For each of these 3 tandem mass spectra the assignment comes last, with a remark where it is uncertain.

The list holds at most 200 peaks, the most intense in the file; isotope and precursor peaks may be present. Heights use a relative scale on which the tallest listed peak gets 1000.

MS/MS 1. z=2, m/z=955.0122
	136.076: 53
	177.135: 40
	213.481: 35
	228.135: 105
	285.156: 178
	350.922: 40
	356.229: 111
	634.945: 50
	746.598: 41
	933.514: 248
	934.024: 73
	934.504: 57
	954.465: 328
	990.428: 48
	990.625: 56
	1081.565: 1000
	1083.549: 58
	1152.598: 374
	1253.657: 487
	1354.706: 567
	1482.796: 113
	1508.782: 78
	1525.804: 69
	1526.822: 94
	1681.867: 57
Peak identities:
1354.706  y13
1253.657  b12
1152.598  b11
Suggested sequence: LREGVTLNDGPTLPAEAR
Certainty: speculative
Could also be: none found

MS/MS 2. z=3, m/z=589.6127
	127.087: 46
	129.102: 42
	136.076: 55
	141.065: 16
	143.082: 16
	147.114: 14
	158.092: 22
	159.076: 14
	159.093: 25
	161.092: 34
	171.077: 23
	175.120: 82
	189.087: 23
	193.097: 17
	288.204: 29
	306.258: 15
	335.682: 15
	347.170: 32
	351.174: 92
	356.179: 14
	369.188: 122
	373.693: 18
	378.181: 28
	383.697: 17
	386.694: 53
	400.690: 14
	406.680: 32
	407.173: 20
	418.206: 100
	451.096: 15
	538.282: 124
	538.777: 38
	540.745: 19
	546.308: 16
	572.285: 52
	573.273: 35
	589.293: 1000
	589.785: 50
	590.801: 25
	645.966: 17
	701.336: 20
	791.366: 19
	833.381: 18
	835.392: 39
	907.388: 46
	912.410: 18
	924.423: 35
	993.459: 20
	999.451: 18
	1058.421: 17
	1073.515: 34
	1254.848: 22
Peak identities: none made
Suggested sequence: no peptide assigned

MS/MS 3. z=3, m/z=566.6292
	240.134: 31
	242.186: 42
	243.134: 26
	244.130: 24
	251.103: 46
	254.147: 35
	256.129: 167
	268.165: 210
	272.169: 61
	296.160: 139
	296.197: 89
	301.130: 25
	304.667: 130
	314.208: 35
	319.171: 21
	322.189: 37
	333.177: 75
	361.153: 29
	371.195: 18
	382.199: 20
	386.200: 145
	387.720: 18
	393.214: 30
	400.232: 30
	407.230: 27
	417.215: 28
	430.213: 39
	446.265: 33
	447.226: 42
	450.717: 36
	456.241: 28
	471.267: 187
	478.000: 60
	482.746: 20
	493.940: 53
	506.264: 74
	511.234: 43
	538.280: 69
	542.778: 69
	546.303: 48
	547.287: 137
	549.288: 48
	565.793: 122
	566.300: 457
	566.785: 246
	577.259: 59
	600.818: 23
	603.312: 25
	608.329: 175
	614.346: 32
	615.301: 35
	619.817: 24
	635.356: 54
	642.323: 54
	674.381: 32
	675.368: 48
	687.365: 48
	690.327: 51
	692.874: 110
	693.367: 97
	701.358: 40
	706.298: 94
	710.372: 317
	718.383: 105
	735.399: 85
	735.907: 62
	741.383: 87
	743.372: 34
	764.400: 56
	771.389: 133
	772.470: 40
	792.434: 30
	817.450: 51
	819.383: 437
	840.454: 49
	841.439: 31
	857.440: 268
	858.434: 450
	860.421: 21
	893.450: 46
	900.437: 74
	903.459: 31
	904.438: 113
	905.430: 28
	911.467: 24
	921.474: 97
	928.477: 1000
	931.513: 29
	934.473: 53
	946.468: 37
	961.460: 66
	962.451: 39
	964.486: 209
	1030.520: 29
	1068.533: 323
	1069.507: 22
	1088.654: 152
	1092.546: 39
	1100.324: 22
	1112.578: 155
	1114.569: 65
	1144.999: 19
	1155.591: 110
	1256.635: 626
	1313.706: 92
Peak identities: none made
Suggested sequence: none found

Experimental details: The biological source of the sample is Pseudomonas aeruginosa BWHPSA046. Target proteins of the cyclophostin/cyclipostin analog inhibitor probe CyC32yne were captured from a total lysate of Pseudomonas aeruginosa PAO1 by click-chemistry activity-based protein profiling. Probe-treated lysate was compared with a DMSO control lysate by label-free proteomics. Lysate (1 mg/mL) incubated with CyC32yne 200 µM or DMSO overnight; click reaction with desthiobiotin-PEG3-azide; acetone precipitation; streptavidin enrichment; in-gel trypsin digestion; nanoLC-MS/MS on Q Exactive Plus (HCD). Enzyme: trypsin. Instrument for these spectra: Q Exactive Plus. Charge deconvolution was applied to those fragments whose charge was readable.